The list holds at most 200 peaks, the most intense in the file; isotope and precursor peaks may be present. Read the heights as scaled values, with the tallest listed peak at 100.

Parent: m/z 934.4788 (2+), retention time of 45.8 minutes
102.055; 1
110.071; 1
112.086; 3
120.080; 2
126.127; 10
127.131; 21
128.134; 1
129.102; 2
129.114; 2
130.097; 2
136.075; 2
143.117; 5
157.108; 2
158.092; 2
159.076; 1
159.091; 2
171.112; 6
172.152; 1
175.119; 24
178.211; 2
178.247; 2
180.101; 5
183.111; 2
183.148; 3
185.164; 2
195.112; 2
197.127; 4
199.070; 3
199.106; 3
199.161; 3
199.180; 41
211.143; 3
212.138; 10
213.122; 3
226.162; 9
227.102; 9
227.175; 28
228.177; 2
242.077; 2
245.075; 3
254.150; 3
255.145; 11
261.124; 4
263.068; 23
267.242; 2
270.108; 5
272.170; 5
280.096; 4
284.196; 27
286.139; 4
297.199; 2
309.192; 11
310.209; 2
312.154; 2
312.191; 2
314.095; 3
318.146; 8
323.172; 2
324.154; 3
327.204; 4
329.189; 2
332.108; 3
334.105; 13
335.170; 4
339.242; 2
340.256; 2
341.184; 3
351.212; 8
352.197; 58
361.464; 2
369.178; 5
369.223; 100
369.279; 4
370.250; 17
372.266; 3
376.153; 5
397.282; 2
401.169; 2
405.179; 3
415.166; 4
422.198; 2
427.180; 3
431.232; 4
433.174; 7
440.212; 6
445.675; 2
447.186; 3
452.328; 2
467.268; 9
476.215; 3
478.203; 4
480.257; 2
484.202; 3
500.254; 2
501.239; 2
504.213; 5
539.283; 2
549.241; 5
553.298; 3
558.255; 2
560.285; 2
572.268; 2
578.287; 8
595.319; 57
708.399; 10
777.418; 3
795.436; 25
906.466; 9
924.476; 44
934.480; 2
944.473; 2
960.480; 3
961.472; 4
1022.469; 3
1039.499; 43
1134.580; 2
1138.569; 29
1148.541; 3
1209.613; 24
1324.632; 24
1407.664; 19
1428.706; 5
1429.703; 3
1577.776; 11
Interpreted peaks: 175.12 (y1 +R), 272.17 (y2 +P), 369.22 (y3 +P), 595.32 (y5 +PE), 708.40 (y6 +I), 795.44 (y7 +S), 924.48 (y8 +E), 1039.50 (y9 +D), 1138.57 (y10 +V), 1209.61 (y11 +A), 1324.63 (y12 +D), 227.18 (b2 +LI), 284.20 (b3 +G), 397.28 (b4 +L), 944.47 (b9), 157.11 (y1-18), 158.09 (y1-17), 255.15 (y2-17), 351.21 (y3-18), 352.20 (y3-17), 480.26 (y4-18), 578.29 (y5-17), 777.42 (y7-18), 906.47 (y8-18), 1022.47 (y9-17), 1407.66 (y13-64), 1577.78 (y15-64), 199.18 (a2), 934.48 (precursor(2+)), 143.12 (internal IG-28), 171.11 (internal IG), 183.15 (internal IP-28), 195.11 (internal PP), 199.11 (internal PE-28), 211.14 (internal IP), 227.10 (internal PE), 245.08 (internal DE), 261.12 (internal LM[Oxidation]), 263.07 (internal M[Oxidation]D), 286.14 (internal DAV), 314.10 (internal DES-18), 318.15 (internal GLM[Oxidation]), 324.15 (internal PEP), 332.11 (internal DES), 334.11 (internal M[Oxidation]DA), 376.15 (internal LM[Oxidation]D), 431.23 (internal IGLM[Oxidation]), 433.17 (internal GLM[Oxidation]D), 102.06 (E immonium), 112.09 (R-17 immonium), 129.11 (R immonium), 228.18 (b2 iso1)
First choice: LIGLM[Oxidation]DAVDESIPEPPR - almost certain
Modifications: oxidation on M5; Molecular formula: C81H134N20O28S; Calculated mass: 1866.9397 Da; Share of listed intensity explained: 74%; Backbone bonds with an ion: 14 of 16; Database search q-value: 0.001; Species: Actinosynnema pretiosum; Measured neutral mass: 1866.943 Da; Order taken from the database: P13-E14

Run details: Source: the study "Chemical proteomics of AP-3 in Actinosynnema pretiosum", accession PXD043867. Derived from Actinosynnema pretiosum. Mycelial lysate incubated with probe, UV 365 nm crosslinking, click to biotin-azide, streptavidin enrichment, on-bead trypsin digestion, TMT 126 (dead-YNE) / 127 (QG-YNE) labelling; nanoLC PepMap C18, Orbitrap Fusion Lumos. Recorded for this sample: strain: ATCC 31280; material: mycelium cell lysate; genotype: wild type; extract: photoaffinity probe pull-down, streptavidin enrichment; tmt mix: dead-YNE control probe (126) and QG-YNE AP-3 probe (127). Digestion: trypsin. The fragmentation method was HCD, and the measurements were made on Orbitrap Fusion Lumos.